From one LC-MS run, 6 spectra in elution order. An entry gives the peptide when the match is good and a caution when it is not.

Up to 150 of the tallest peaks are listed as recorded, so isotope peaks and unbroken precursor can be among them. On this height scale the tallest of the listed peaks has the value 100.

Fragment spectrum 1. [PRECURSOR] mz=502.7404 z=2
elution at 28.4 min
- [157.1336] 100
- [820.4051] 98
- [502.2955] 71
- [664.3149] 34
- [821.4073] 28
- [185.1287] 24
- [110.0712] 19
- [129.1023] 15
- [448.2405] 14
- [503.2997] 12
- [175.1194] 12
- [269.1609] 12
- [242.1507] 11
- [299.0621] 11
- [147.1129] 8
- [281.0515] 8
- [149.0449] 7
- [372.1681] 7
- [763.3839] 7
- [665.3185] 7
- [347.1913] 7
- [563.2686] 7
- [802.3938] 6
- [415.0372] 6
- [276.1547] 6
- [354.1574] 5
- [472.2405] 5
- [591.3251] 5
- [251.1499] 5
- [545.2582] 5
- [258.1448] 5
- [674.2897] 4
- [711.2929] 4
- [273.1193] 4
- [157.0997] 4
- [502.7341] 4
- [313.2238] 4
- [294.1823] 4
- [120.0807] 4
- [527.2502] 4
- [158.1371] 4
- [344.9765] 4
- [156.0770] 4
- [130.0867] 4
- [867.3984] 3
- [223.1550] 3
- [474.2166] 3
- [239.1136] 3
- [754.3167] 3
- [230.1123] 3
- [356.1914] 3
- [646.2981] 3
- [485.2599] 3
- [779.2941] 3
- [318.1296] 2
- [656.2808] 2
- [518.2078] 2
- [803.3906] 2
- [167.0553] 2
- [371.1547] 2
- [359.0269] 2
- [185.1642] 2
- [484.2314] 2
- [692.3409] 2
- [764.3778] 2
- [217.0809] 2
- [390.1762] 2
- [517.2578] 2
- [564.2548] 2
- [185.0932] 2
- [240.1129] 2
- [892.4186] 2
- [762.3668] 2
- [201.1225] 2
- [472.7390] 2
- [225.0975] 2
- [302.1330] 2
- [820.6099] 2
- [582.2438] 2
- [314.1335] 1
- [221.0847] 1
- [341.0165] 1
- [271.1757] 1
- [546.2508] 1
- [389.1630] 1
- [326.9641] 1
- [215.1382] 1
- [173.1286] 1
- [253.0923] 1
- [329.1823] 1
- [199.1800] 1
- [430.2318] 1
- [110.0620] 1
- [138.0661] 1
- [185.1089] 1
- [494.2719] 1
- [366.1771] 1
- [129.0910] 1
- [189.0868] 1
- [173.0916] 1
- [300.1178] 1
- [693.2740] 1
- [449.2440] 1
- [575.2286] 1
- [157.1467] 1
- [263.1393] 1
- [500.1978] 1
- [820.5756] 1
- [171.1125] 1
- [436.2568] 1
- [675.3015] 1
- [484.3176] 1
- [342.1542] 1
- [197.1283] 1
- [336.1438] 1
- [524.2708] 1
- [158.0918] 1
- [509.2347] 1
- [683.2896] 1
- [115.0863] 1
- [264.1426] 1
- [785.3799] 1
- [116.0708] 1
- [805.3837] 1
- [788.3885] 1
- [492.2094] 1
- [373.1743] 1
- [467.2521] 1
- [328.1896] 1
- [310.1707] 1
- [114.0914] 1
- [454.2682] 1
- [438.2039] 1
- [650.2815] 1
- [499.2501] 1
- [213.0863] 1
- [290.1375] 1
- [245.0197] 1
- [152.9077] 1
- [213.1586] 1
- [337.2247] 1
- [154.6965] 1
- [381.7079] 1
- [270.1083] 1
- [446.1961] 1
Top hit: HLDDTEFK
Confidence: 0.75
Next best: another sequence or form (confidence 0.25)
Measured neutral mass: 1003.466 Da
Assignments: 110.0712 -> imm. H | 120.0807 -> imm. F | 129.1023 -> y1-H2O | 130.0867 -> y1-NH3 | 147.1129 -> y1 | 223.1550 -> a2 | 251.1499 -> b2 | 294.1823 -> y2 | 366.1771 -> b3 | 502.7341 -> p++ | 524.2708 -> y4 | 582.2438 -> b5 | 693.2740 -> b6-H2O | 711.2929 -> b6 | 754.3167 -> y6 | 867.3984 -> y7

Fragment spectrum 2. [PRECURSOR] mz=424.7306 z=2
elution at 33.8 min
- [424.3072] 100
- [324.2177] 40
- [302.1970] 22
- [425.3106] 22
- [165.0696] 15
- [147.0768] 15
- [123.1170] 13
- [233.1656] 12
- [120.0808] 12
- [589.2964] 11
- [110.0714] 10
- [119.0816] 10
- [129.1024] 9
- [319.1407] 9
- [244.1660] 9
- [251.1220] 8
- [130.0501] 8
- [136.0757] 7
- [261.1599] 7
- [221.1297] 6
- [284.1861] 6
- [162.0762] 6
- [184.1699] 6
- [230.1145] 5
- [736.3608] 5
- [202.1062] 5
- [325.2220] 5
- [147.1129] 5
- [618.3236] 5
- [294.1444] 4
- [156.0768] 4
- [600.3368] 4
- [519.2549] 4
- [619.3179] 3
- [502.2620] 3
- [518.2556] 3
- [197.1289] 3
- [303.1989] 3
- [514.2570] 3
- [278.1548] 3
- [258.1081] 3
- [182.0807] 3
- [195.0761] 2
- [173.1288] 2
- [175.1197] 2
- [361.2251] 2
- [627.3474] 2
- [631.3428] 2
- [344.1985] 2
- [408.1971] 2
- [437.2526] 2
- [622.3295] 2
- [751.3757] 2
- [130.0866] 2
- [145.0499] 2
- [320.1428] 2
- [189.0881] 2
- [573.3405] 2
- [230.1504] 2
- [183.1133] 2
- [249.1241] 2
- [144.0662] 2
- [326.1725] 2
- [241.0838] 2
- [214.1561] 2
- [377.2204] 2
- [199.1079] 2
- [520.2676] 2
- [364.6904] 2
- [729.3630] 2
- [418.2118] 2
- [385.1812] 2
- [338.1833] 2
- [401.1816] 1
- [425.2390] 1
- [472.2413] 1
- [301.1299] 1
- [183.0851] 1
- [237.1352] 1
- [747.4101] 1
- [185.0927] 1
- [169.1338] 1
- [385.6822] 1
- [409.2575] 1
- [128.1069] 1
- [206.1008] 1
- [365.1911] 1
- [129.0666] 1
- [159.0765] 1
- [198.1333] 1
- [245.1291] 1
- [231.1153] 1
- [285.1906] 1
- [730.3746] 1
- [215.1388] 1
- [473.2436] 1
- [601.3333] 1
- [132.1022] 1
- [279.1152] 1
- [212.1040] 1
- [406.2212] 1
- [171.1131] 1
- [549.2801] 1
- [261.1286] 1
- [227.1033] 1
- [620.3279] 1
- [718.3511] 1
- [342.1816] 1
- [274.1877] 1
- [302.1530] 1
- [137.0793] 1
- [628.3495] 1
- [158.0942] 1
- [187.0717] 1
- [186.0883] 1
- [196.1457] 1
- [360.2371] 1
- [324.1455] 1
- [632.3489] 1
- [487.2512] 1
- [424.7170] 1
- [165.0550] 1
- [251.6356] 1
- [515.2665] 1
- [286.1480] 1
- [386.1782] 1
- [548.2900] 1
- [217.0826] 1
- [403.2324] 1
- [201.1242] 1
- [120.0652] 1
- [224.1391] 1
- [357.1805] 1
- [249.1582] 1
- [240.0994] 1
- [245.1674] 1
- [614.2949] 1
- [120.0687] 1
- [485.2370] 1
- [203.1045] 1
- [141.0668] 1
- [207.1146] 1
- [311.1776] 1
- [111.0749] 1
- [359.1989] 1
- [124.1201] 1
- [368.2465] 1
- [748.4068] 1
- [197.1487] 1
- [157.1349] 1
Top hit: TKFPVEQ
Confidence: 0.50
Next best: another sequence or form (confidence 0.50)
Measured neutral mass: 847.447 Da
Assignments: 120.0808 -> imm. F | 129.0666 -> y1-H2O | 130.0501 -> y1-NH3 | 147.0768 -> y1 | 230.1504 -> b2 | 258.1081 -> y2-H2O | 357.1805 -> y3-H2O | 377.2204 -> b3 | 472.2413 -> y4 | 573.3405 -> b5 | 747.4101 -> y6 | 748.4068 -> y6 isotope

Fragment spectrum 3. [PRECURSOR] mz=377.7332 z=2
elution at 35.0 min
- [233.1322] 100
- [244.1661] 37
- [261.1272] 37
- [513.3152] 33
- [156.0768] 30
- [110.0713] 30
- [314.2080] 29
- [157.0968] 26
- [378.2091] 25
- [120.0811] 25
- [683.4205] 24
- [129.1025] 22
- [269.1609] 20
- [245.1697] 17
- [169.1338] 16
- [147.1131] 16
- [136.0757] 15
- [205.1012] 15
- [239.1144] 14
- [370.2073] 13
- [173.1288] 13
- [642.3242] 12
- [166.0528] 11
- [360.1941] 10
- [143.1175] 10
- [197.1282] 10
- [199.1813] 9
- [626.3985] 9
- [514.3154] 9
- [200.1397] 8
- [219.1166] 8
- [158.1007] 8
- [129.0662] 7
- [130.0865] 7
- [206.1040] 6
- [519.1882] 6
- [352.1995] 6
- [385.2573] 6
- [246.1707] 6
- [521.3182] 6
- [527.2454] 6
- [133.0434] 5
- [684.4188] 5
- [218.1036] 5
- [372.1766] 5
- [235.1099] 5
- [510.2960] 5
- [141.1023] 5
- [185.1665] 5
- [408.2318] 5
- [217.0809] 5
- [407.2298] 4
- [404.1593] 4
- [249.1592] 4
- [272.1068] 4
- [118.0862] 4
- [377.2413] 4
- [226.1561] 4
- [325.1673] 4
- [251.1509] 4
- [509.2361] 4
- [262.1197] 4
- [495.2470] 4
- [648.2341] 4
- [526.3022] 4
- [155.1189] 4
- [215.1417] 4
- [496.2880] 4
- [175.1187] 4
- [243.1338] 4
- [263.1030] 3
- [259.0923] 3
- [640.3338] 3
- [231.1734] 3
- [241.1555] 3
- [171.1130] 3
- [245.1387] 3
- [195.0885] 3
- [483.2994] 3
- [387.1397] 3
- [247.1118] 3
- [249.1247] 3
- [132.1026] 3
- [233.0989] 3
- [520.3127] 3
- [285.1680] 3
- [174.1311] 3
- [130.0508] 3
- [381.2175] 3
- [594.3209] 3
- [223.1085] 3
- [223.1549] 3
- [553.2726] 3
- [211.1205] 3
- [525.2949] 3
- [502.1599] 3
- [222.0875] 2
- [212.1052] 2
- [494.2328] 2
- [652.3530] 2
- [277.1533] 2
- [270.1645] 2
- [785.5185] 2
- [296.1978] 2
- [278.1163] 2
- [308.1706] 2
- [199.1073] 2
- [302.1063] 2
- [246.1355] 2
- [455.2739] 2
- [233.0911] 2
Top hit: AGLQRPL
Confidence: 0.85
Next best: another sequence or form (confidence 0.15)
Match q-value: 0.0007
Measured neutral mass: 753.452 Da
Assignments: 129.0662 -> b2 | 132.1026 -> y1 | 352.1995 -> b4-H2O | 370.2073 -> b4 | 385.2573 -> y3 | 496.2880 -> y4-NH3 | 513.3152 -> y4 | 514.3154 -> y4 isotope | 626.3985 -> y5 | 683.4205 -> y6 | 684.4188 -> y6 isotope

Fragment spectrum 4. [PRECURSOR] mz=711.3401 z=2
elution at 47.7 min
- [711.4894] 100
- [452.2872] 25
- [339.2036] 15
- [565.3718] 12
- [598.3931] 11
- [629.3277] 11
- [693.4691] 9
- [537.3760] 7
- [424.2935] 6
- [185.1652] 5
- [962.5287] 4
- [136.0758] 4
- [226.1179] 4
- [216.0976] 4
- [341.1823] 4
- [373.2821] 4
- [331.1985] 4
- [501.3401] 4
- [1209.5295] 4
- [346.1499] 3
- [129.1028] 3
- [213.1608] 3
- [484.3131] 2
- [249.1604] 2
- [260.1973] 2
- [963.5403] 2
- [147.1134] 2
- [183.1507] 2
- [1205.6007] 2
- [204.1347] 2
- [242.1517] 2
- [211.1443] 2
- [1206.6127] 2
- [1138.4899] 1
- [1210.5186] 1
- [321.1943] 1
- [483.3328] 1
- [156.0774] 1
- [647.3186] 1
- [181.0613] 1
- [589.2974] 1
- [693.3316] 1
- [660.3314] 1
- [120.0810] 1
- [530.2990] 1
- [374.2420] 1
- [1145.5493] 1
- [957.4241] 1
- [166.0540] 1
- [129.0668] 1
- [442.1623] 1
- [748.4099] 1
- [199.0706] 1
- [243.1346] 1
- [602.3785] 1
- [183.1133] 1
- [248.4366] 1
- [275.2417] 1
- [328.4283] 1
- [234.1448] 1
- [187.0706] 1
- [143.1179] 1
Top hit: IVADDC[Carbamidomethyl]AFAQPSK
Confidence: 0.80
Next best: another sequence or form (confidence 0.20)
Measured neutral mass: 1420.666 Da
Assignments: 120.0810 -> imm. F | 129.1028 -> y1-H2O | 147.1134 -> y1 | 185.1652 -> a2 | 213.1608 -> b2 | 234.1448 -> y2 | 331.1985 -> y3 | 530.2990 -> y5 | 660.3314 -> y6-NH3 | 748.4099 -> y7 | 1138.4899 -> y10 | 1209.5295 -> y11

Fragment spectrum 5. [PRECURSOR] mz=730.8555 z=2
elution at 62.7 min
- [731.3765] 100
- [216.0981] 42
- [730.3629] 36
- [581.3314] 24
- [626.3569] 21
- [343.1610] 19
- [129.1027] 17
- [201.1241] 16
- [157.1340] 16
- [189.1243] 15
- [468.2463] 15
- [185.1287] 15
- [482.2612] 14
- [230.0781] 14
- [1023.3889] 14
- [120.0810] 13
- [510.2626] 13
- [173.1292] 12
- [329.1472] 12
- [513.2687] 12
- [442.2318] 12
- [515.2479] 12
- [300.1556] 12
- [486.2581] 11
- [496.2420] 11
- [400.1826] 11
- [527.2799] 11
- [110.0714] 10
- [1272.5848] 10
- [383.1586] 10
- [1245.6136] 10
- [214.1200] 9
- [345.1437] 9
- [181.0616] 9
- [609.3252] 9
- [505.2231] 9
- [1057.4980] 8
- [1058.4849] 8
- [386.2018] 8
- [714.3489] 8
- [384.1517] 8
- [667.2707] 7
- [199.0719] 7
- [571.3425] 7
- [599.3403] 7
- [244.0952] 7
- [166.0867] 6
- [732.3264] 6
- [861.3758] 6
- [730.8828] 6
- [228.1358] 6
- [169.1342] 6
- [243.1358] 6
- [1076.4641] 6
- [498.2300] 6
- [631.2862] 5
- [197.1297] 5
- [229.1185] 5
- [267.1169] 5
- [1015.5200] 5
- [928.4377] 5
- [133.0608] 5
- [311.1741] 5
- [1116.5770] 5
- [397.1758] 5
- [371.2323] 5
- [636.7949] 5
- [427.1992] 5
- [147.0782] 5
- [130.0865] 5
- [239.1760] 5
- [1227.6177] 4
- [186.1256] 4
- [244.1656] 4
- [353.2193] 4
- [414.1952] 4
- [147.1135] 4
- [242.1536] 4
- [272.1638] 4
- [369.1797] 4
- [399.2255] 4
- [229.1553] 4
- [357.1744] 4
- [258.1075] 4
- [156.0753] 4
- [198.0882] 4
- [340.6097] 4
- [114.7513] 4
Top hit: SQETGFTTHSPVLG
Confidence: 0.85
Next best: another sequence or form (confidence 0.15)
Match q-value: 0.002
Measured neutral mass: 1459.696 Da
Assignments: 110.0714 -> imm. H | 120.0810 -> imm. F | 189.1243 -> y2 | 198.0882 -> b2-H2O | 199.0719 -> b2-NH3 | 216.0981 -> b2 | 345.1437 -> b3 | 636.7949 -> b12++ | 1015.5200 -> y10 | 1076.4641 -> b10 | 1116.5770 -> y11 | 1227.6177 -> y12-H2O | 1245.6136 -> y12 | 1272.5848 -> b12

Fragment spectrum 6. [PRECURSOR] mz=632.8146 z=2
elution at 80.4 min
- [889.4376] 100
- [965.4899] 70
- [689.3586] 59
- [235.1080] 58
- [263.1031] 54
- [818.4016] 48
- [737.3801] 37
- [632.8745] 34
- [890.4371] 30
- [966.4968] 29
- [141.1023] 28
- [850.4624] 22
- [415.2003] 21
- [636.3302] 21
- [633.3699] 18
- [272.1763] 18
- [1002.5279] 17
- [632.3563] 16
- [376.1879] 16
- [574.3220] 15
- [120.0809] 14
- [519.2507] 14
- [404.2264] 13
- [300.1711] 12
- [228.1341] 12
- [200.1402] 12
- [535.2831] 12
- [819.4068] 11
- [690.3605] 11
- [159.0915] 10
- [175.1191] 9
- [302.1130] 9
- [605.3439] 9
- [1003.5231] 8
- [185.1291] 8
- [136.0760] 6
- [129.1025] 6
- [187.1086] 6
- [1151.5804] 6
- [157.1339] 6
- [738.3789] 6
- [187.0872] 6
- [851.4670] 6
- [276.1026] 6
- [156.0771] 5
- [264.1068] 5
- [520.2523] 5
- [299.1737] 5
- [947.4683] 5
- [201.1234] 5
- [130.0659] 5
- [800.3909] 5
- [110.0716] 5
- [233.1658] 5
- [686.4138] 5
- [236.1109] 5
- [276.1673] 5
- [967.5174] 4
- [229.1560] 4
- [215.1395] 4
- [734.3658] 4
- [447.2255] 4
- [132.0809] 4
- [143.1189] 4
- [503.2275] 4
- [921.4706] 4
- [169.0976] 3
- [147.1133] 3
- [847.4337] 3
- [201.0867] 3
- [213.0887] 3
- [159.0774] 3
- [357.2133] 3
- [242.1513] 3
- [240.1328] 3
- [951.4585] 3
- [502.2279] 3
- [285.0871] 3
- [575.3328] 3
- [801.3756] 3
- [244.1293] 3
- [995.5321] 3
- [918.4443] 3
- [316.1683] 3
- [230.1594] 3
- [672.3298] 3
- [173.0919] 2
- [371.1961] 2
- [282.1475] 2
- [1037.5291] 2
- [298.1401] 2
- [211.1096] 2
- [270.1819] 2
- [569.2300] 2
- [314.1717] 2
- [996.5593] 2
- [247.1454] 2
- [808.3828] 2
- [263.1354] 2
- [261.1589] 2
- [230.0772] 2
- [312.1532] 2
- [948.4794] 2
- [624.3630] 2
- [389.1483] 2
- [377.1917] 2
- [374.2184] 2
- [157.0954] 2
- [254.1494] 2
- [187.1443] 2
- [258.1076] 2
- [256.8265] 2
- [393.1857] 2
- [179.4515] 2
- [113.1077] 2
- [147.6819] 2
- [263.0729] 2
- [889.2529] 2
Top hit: DFIAEGIDQTR
Confidence: 0.99
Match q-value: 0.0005
Measured neutral mass: 1263.615 Da
Assignments: 120.0809 -> imm. F | 157.1339 -> int. IA-CO | 173.0919 -> int. AE-CO | 175.1191 -> y1 | 185.1291 -> int. IA | 201.0867 -> int. AE | 233.1658 -> int. FI-CO | 235.1080 -> a2 | 236.1109 -> a2 isotope | 258.1076 -> int. AEG | 261.1589 -> int. FI | 263.1031 -> b2 | 264.1068 -> b2 isotope | 276.1673 -> y2 | 314.1717 -> int. IAE | 371.1961 -> int. IAEG | 376.1879 -> b3 | 377.1917 -> b3 isotope | 404.2264 -> y3 | 447.2255 -> b4 | 502.2279 -> y4-NH3 | 519.2507 -> y4 | 520.2523 -> y4 isotope | 672.3298 -> y6-NH3 | 689.3586 -> y6 | 690.3605 -> y6 isotope | 800.3909 -> y7-H2O | 801.3756 -> y7-NH3 | 818.4016 -> y7 | 819.4068 -> y7 isotope | 889.4376 -> y8 | 890.4371 -> y8 isotope | 1002.5279 -> y9 | 1003.5231 -> y9 isotope

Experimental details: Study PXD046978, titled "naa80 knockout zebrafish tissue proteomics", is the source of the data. The sample material stems from Danio rerio. Zebrafish carrying CRISPR knockout alleles of naa80, the actin N-terminal acetyltransferase, were used to test whether Naa80 acetylates actins in vivo. Skeletal muscle, heart and gut from wild-type, heterozygous and homozygous (two allele) adult fish were analysed by shotgun proteomics to read actin N-terminal acetylation status. Proteins were subjected to digestion with trypsin. MS2 spectra: HCD, acquired on Orbitrap Exploris 480.